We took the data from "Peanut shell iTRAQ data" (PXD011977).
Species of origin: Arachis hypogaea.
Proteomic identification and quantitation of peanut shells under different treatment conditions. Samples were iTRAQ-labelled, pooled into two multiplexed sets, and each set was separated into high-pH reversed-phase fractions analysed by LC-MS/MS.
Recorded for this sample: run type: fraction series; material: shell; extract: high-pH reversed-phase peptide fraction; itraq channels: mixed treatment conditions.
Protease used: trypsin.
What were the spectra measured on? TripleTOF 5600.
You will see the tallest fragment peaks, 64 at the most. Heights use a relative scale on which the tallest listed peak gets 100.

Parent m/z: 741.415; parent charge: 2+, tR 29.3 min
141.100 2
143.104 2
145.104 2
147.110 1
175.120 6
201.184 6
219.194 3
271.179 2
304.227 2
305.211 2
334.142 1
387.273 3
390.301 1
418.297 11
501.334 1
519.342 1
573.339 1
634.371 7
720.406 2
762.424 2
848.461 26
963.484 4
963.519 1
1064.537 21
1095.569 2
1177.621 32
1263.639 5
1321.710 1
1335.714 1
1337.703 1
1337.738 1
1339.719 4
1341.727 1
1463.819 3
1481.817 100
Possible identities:
1. [+304.2054]-LTDGAFGEVLR	very high
Modified residues: an iTRAQ 8-plex tag on the N-terminus
Chemical formula: C59[13C]7H108N17[15N]O20
Calculated monoisotopic mass: 1480.8192 Da
Bonds covered: 7 of 10
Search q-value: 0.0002
Identified fragments: y1 175.120 | y3 387.273 | y5 573.339 | y6 720.406 | y8 848.461 | y9 963.484 | y10 1064.537 | b1 418.297 | b2 519.342 | b3 634.371 | b5 762.424 | b8 1095.569 | y2-NH3 271.179 | b2-H2O 501.334 | a1 390.301 | internal FGE 334.142 | whole tag 305.211